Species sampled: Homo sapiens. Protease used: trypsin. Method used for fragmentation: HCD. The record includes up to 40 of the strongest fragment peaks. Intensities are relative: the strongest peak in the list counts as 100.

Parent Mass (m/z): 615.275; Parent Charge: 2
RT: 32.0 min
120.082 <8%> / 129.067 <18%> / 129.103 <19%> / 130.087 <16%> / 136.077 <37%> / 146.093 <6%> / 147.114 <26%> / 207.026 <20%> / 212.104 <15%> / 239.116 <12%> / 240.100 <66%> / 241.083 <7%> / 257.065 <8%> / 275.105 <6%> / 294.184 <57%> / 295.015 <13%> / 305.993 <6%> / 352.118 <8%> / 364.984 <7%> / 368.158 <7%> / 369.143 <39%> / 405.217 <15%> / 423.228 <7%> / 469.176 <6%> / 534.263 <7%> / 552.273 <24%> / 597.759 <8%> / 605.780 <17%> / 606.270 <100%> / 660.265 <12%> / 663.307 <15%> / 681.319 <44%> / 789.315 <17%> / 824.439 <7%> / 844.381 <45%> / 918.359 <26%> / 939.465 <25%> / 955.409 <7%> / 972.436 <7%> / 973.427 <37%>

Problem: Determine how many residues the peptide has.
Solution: The peptide has 9 residues.

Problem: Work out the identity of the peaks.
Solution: 147.114 = y1 +K, 294.184 = y2 +F, 423.228 = y3 +Q[+0.9840], 552.273 = y4 +E, 681.319 = y5 +E, 844.381 = y6 +Y, 973.427 = y7 +E, 129.103 = y1-H2O, 130.087 = y1-NH3, 405.217 = y3-H2O, 534.263 = y4-H2O, 663.307 = y5-H2O, 955.409 = y7-H2O, 239.116 = b2-H2O, 240.100 = b2-NH3, 368.158 = b3-H2O, 369.143 = b3-NH3, 660.265 = b5-H2O, 789.315 = b6-H2O, 918.359 = b7-H2O, 606.270 = parent-H2O 2+, 120.082 = Imm-F, 136.077 = Imm-Y

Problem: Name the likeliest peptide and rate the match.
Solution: QQEYEEQ[+0.9840]FK
Match probability: 99%
Also possible: nothing close

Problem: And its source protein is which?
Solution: PSME3-interacting protein (PSME3IP1, Q9GZU8), residues 66 to 74.

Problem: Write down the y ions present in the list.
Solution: y1, y2, y3, y4, y5, y6 and y7.